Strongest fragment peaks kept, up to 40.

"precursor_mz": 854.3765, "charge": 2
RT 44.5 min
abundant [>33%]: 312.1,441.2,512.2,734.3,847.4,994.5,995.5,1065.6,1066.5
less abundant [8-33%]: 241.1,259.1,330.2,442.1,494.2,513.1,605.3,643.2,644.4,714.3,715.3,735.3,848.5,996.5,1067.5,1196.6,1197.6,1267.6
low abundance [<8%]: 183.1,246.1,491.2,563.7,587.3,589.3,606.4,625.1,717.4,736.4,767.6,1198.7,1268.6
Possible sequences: {"(-17.03)-QAEEAMAFIENNMAR": "very strong, 99%"}
Molecular formula: C71H110N20O25S2; Calculated monoisotopic mass: 1706.7392 Da; Precursor mass error: -0.5 ppm; Share of listed intensity explained: 87%; Backbone bonds with an ion: 11 of 14; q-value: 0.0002; Order not fixed by the main ion series: Q1-A2, N12-M13, A14-R15
Annotated peaks: 183.1 b2 | 246.1 y2 | 312.1 b3 | 441.2 b4 | 442.1 b4 13C | 491.2 y4 | 494.2 b5-H2O | 512.2 b5 | 513.1 b5 13C | 587.3 y5-H2O | 605.3 y5 | 606.4 y5 13C | 643.2 b6 | 644.4 b6 13C | 714.3 b7 | 717.4 y6-NH3 | 734.3 y6 | 735.3 y6 13C | 847.4 y7 | 848.5 y7 13C | 994.5 y8 | 995.5 y8 13C | 1065.6 y9 | 1066.5 y9 13C | 1196.6 y10 | 1197.6 y10 13C | 1267.6 y11 | 1268.6 y11 13C

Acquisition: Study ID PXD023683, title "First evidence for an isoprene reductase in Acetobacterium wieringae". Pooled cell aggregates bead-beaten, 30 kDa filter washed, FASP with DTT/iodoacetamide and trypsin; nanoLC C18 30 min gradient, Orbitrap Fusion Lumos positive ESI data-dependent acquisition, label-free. Sample details: organism: enrichment culture (Acetobacterium wieringae and Comamonas sp.); material: cells; medium: H2/bicarbonate minimal medium; treatment: no isoprene; time: 10 days. The protease used was trypsin. The measurements used Orbitrap Fusion Lumos as the mass spectrometer and HCD for fragmentation. Fragment masses are of low resolution, good to about 0.5 m/z.